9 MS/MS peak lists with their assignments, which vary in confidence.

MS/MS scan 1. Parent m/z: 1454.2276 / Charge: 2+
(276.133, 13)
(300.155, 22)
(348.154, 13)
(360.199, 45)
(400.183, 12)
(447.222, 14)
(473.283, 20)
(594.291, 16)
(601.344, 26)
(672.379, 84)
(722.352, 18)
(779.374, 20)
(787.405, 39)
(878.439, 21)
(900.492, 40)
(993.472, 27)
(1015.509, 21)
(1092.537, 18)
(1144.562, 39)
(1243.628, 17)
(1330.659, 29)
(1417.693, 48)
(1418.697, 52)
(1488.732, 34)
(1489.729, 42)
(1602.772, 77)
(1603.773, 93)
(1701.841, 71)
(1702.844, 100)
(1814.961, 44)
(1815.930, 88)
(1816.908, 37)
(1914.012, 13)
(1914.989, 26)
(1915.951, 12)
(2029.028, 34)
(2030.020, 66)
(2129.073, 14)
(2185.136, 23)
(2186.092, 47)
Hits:
  VAEFFQGVDVIVN(+0.98)ASSVEDIDAGAIGQR [60%]
  VAEFFQGVDVIVNASSVEDIDAGAIGQR picked at isotope +1 [15%]
Fragment annotation (first sequence):
m/z 360.20: y3 +GQR
m/z 473.28: y4 +I
m/z 601.34: y6 +GA
m/z 672.38: y7 +A
m/z 787.41: y8 +D
m/z 900.49: y9 +I
m/z 1015.51: y10 +D
m/z 1144.56: y11 +E
m/z 1243.63: y12 +V
m/z 1330.66: y13 +S
m/z 1417.69: y14 +S
m/z 1488.73: y15 +A
m/z 1603.77: y16 +N(+0.98)
m/z 1702.84: y17 +V
m/z 1815.93: y18 +I
m/z 1914.99: y19 +V
m/z 2030.02: y20 +D
m/z 2129.07: y21 +V
m/z 2186.09: y22 +G
m/z 300.16: b3 +VAE
m/z 447.22: b4 +F
m/z 594.29: b5 +F
m/z 722.35: b6 +Q
m/z 779.37: b7 +G
m/z 878.44: b8 +V
m/z 993.47: b9 +D
m/z 1092.54: b10 +V
m/z 276.13: int FQ
m/z 348.15: int AEF
m/z 400.18: int QGVD
m/z 1418.70: y14 isotope
m/z 1489.73: y15 isotope

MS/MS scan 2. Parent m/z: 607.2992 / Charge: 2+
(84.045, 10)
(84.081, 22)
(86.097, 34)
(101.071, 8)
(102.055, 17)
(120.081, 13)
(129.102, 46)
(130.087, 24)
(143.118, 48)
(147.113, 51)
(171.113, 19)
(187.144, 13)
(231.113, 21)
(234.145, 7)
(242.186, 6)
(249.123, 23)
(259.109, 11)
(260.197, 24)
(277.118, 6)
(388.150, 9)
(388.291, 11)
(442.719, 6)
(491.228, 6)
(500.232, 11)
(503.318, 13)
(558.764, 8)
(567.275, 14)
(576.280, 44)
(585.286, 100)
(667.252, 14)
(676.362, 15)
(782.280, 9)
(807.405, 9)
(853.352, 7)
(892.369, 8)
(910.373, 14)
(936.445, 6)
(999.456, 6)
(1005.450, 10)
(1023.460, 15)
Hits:
  TIDDLEDKLK + an aluminium ion in place of three protons (+23.958 Da) (site open) [90%]
Fragment annotation:
m/z 147.11: y1 +K
m/z 260.20: y2 +L
m/z 388.29: y3 +K
m/z 503.32: y4 +D
m/z 442.72: y7 2+ +DLE(+23.96)
m/z 999.46: y8 +D
m/z 500.23: y8 2+
m/z 129.10: y1-H2O
m/z 130.09: y1-NH3
m/z 242.19: y2-H2O
m/z 491.23: y8-H2O 2+
m/z 187.14: a2
m/z 84.08: imm. K-NH3
m/z 86.10: imm. L/I

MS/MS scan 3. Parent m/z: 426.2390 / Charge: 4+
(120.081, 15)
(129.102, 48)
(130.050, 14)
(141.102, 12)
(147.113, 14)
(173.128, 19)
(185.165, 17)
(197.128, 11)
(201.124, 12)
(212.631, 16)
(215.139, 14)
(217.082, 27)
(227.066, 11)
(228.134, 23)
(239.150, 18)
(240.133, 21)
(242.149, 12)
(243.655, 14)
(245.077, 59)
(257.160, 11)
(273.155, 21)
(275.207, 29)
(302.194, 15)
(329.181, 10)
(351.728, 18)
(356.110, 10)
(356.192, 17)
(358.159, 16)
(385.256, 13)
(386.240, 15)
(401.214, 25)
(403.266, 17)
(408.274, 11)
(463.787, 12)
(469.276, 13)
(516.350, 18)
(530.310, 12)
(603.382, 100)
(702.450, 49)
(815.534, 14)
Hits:
  (+57.02)-SKQLEDELVSLQKK [50%]
  SK(+57.02)QLEDELVSLQKK [20%]
Fragment annotation (first sequence):
m/z 147.11: y1 +K
m/z 275.21: y2 +K
m/z 403.27: y3 +Q
m/z 516.35: y4 +L
m/z 603.38: y5 +S
m/z 302.19: y5 2+
m/z 702.45: y6 +V
m/z 351.73: y6 2+
m/z 815.53: y7 +L
m/z 408.27: y7 2+
m/z 530.31: y9 2+ +DE
m/z 273.16: b2 +(+57.02)-SK
m/z 401.21: b3 +Q
m/z 129.10: y1-H2O
m/z 385.26: y3-H2O
m/z 386.24: y3-NH3
m/z 463.79: y8-H2O 2+
m/z 173.13: int SL-CO
m/z 201.12: int SL
m/z 217.08: int ED-CO
m/z 227.07: int ED-H2O
m/z 242.15: int QL
m/z 245.08: int ED
m/z 257.16: int KQ
m/z 329.18: int SLQ
m/z 358.16: int LED

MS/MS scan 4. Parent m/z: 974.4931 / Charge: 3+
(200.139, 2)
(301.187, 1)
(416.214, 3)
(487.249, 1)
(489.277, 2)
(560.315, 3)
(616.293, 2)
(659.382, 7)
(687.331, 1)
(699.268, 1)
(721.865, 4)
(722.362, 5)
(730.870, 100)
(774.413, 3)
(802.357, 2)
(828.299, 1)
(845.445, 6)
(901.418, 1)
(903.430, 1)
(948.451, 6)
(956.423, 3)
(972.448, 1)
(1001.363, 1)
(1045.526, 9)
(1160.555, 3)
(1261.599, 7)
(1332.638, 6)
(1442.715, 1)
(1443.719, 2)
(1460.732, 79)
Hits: none found

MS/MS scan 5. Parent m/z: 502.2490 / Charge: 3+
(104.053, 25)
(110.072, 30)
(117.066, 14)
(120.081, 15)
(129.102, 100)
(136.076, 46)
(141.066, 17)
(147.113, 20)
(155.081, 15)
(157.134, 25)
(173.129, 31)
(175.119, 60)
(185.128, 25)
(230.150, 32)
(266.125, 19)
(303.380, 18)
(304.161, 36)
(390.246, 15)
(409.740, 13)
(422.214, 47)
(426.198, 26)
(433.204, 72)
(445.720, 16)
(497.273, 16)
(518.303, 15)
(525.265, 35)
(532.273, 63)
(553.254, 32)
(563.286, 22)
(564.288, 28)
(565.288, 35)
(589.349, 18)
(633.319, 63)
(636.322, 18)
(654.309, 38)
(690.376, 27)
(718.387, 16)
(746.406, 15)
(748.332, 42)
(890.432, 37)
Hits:
  (+57.02)-VAGMDVELTVEER [55%]
  VAGMDVE(+57.02)LTVEER [5%]
  VAGM(+57.02)DVELTVEER [5%]
Fragment annotation (first sequence):
m/z 175.12: y1 +R
m/z 304.16: y2 +E
m/z 433.20: y3 +E
m/z 532.27: y4 +V
m/z 633.32: y5 +T
m/z 746.41: y6 +L
m/z 129.10: a1
m/z 104.05: imm. M

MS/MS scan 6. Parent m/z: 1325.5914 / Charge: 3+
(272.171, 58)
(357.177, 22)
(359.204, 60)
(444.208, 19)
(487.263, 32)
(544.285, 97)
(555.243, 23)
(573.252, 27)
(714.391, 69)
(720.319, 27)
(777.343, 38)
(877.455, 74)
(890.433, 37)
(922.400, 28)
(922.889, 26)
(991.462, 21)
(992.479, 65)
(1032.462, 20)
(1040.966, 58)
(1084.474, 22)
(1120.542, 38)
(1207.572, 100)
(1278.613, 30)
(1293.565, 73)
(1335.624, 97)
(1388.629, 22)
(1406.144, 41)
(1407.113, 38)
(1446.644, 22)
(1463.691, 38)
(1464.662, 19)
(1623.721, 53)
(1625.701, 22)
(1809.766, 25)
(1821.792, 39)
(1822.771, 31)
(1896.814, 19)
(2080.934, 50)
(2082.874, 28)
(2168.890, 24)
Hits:
  DLQSEFGITGDPQPSSFSPSSWC(+57.02)QGASQDYGLGGASPR picked at isotope +1 [99%]
Fragment annotation:
m/z 272.17: y2 +PR
m/z 359.20: y3 +S
m/z 487.26: y5 +GA
m/z 544.29: y6 +G
m/z 714.39: y8 +GL
m/z 877.46: y9 +Y
m/z 992.48: y10 +D
m/z 1120.54: y11 +Q
m/z 1207.57: y12 +S
m/z 1278.61: y13 +A
m/z 1335.62: y14 +G
m/z 1463.69: y15 +Q
m/z 1623.72: y16 +C(+57.02)
m/z 1896.81: y18 +SW
m/z 2080.93: y20 +PS
m/z 1040.97: y20 2+
m/z 1084.47: y21 2+ +S
m/z 1293.57: y25 2+
m/z 1406.14: y27 2+ +PQ
m/z 357.18: b3 +DLQ
m/z 444.21: b4 +S
m/z 573.25: b5 +E
m/z 720.32: b6 +F
m/z 777.34: b7 +G
m/z 890.43: b8 +I
m/z 991.46: b9 +T
m/z 1388.63: b13
m/z 1446.64: y15-NH3
m/z 1032.46: y20-NH3 2+
m/z 555.24: b5-H2O

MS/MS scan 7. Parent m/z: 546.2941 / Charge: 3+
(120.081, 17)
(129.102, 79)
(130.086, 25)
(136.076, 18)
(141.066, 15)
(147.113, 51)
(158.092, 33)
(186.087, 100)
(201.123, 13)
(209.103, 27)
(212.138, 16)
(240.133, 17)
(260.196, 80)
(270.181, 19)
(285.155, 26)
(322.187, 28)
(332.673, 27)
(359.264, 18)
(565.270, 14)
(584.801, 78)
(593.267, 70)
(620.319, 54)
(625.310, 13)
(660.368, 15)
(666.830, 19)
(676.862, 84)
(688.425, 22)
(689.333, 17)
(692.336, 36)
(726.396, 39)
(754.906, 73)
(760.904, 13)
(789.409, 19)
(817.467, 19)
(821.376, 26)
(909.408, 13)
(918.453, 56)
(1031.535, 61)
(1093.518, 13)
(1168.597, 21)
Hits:
  (+57.02)-AGVLAHLEEERDLK [85%]
Fragment annotation:
m/z 147.11: y1 +K
m/z 260.20: y2 +L
m/z 660.37: y5 +ERD
m/z 789.41: y6 +E
m/z 918.45: y7 +E
m/z 1031.54: y8 +L
m/z 1168.60: y9 +H
m/z 584.80: y9 2+
m/z 620.32: y10 2+ +A
m/z 676.86: y11 2+ +L
m/z 726.40: y12 2+ +V
m/z 754.91: y13 2+ +G
m/z 186.09: b2 +(+57.02)-AG
m/z 285.16: b3 +V
m/z 129.10: y1-H2O
m/z 130.09: y1-NH3
m/z 158.09: a2
m/z 209.10: int AH
m/z 270.18: int GVL
m/z 322.19: int LAH

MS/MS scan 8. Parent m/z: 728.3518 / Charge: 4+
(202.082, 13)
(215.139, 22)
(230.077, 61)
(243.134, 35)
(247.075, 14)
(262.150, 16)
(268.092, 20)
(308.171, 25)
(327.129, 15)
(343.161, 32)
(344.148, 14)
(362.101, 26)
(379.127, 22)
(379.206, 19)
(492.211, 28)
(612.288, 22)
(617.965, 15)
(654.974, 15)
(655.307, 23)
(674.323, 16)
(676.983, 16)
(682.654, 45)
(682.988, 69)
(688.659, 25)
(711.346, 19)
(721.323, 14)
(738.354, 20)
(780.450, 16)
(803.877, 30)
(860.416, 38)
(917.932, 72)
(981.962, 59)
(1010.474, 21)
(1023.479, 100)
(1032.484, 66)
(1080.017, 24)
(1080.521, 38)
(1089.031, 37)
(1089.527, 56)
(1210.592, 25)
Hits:
  VAHAKEENLSMHQMLDQTLLELN(+0.98)NM [60%]
  VAHAKEENLSMHQMLDQTLLELNN(+0.98)M [40%]
Fragment annotation (first sequence):
m/z 379.13: y3 +N(+0.98)NM
m/z 492.21: y4 +L
m/z 308.17: b3 +VAH
m/z 379.21: b4 +A
m/z 1210.59: b11
m/z 674.32: b12 2+ +H
m/z 738.35: b13 2+ +Q
m/z 803.88: b14 2+ +M
m/z 860.42: b15 2+ +L
m/z 917.93: b16 2+ +D
m/z 612.29: b16 3+
m/z 981.96: b17 2+ +Q
m/z 654.97: b17 3+
m/z 1032.48: b18 2+ +T
m/z 688.66: b18 3+
m/z 1089.03: b19 2+ +L
m/z 247.08: y2-NH3
m/z 362.10: y3-NH3
m/z 1023.48: b18-H2O 2+
m/z 1080.02: b19-H2O 2+
m/z 1080.52: b19-NH3 2+
m/z 202.08: int N(+0.98)N-CO
m/z 215.14: int TL
m/z 230.08: int N(+0.98)N
m/z 243.13: int LE
m/z 343.16: int LN(+0.98)N
m/z 655.31: b17 3+ isotope
m/z 1089.53: b19 2+ isotope

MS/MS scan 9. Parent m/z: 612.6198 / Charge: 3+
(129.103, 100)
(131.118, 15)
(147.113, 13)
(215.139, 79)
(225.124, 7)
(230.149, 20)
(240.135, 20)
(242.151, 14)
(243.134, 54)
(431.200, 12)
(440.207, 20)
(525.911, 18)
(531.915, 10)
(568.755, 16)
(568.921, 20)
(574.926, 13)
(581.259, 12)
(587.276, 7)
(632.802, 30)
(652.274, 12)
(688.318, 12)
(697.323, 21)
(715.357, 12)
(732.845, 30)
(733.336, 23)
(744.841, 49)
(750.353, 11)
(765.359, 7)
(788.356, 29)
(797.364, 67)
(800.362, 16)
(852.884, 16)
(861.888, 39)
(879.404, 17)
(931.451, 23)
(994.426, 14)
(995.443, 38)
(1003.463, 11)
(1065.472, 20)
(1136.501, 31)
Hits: unidentified

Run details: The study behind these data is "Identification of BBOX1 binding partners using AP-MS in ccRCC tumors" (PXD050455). Sample organism: Homo sapiens. The sample: material: cell-derived xenograft tumor; extract: HA-agarose immunoprecipitate, tryptic digest. Cleavage enzyme: trypsin. The fragmentation method was HCD, and the measurements were made on Q Exactive HF.